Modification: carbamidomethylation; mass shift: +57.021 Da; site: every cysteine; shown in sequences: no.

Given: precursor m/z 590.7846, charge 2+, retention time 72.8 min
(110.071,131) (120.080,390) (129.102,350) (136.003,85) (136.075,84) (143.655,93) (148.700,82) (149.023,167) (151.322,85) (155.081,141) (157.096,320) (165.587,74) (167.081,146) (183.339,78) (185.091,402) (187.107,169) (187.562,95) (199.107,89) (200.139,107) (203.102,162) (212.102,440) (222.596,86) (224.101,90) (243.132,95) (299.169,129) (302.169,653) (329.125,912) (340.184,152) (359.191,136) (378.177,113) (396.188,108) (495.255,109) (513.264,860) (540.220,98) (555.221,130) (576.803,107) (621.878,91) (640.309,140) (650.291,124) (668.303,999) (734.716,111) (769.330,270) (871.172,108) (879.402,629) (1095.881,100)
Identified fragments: 302.169 = y3 +PSV, 359.191 = y4 +G, 513.264 = y6 +PG, 329.125 = b3 +CPA, 555.221 = b5 +PE, 668.303 = b6 +L, 879.402 = b9 +PGG, 187.107 = y2-H2O, 495.255 = y6-H2O, 650.291 = b6-H2O, 640.309 = a6, 155.081 = int. PG, 157.096 = int. PS-CO, 167.081 = int. PS-H2O, 185.091 = int. PS, 212.102 = int. PGG, 243.132 = int. EL, 340.184 = int. PEL, 396.188 = int. PGGPS
Possible peptides:
#1 CPAPELPGGPSV (confidence 85%)
Calculated monoisotopic mass: 1179.5594 Da | Backbone bonds with an ion: 5 of 11 | From protein: Immunoglobulin heavy constant mu (IGHM, H9GZQ9) | Protein positions: 236-247 | Taxon: Equus caballus | Measured neutral mass: 1179.555 Da | Peptide ends: one end was not made by the enzyme | Order not fixed by the main ion series: C1-A3, P4-E5, P7-G8, P10-V12

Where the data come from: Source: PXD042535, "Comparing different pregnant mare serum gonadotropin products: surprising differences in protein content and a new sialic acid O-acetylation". Taxon: Equus caballus. The sample: material: pregnant mare serum gonadotropin product; product: company D. The enzyme used for digestion was trypsin. Acquired on Q Exactive.